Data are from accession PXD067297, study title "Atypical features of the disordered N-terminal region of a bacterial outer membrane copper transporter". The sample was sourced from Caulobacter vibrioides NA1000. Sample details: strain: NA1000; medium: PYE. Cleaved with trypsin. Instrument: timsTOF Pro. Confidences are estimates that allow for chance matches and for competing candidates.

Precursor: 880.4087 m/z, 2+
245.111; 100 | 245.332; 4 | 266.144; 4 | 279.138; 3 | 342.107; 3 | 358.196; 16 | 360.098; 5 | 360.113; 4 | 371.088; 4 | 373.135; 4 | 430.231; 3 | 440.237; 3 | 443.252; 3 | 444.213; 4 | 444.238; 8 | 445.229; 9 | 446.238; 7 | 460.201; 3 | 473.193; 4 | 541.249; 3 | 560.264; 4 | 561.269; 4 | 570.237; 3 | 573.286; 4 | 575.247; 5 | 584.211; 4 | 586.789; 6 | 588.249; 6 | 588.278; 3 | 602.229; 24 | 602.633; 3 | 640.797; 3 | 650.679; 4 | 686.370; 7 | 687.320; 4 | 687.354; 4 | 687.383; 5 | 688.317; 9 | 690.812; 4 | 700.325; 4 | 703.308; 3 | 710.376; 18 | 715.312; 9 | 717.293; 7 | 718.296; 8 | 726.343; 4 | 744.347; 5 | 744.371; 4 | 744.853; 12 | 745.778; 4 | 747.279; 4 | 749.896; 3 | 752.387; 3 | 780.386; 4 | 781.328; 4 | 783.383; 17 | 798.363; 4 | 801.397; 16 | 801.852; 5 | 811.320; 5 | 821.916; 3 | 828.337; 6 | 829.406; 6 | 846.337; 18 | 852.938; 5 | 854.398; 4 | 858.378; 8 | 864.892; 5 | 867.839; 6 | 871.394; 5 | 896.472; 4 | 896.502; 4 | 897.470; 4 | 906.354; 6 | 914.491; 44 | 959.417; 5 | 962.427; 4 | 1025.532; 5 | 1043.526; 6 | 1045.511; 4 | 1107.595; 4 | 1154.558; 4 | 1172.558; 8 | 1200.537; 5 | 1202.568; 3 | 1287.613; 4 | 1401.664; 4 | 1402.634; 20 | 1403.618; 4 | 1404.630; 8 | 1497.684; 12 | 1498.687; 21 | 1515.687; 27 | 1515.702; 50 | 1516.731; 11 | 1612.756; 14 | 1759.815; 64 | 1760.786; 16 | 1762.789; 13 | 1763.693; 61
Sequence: EVSKDELLEEDDLPE (0.99)
Modified residues: none | Elemental formula: C74H118N16O33 | Calculated monoisotopic mass: 1758.8047 Da | Intensity explained: 52% | Cleavages seen: 10 of 14 | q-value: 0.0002 | Protein's organism: Caulobacter vibrioides | Measured neutral mass: 1758.803 Da | Peptide ends: one end was not made by the enzyme | Residues the ladder does not order: E1-K4, D5-E6
Ion assignments:
ion	m/z
y2	245.11
y3	358.20
internal-VSKD	430.23
b4	444.24
internal-SKDE	460.20
y5-H2O	570.24
b10++	586.79
y5	588.25
b6	688.32
y6	717.29
b7-H2O	783.38
b14-NH3++	798.36
b7	801.40
y7-H2O	828.34
y7	846.34
precursor-H2O++	871.39
b8-H2O	896.47
b8-NH3	897.47
b8	914.49
y8	959.42
b9	1043.53
b10-H2O	1154.56
b10	1172.56
b11	1287.61
b12	1402.63
b13-H2O	1497.68
b13-NH3	1498.69
b13	1515.70
b14	1612.76
precursor	1759.82